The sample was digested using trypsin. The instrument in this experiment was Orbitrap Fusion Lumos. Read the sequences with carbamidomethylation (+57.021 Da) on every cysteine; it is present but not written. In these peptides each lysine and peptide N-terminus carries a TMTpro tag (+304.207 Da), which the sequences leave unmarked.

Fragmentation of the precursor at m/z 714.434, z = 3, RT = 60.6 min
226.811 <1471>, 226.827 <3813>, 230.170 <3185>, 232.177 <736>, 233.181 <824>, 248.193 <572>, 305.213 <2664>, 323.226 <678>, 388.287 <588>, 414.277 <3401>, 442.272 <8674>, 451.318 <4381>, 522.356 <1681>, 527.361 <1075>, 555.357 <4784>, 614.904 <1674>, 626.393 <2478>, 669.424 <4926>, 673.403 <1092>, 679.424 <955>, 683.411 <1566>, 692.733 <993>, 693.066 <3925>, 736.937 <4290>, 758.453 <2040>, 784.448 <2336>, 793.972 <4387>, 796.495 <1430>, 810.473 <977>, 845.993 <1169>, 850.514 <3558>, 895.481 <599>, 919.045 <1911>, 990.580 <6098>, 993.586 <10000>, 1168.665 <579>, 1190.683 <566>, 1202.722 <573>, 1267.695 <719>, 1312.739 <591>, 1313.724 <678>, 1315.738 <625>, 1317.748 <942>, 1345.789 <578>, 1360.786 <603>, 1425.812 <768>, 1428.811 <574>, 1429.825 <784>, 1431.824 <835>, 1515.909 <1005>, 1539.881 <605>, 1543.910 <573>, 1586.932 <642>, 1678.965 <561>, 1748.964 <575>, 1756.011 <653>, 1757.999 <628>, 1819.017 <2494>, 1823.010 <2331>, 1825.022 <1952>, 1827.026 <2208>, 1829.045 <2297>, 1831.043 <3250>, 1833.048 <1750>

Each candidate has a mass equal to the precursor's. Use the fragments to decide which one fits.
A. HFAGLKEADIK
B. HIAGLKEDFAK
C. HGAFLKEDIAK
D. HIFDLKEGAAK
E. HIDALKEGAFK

Option B: HIAGLKEDFAK.

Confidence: firm
Peaks accounted for:
mz,ion
305.21,tag ion
414.28,a_1
442.27,b_1
451.32,y_1
522.36,y_2
527.36,a_2
555.36,b_2
614.90,b_6(2+)
626.39,b_3
669.42,y_3
673.40,y_6(2+)
679.42,b_7(2+)
683.41,b_4
736.94,b_8(2+)
758.45,y_8(2+)
784.45,y_4
793.97,y_9(2+)
796.50,b_5
810.47,b_9(2+)
845.99,b_10(2+)
850.51,y_10(2+)
895.48,y_5-H2O
1345.79,y_6
1515.91,y_8
1586.93,y_9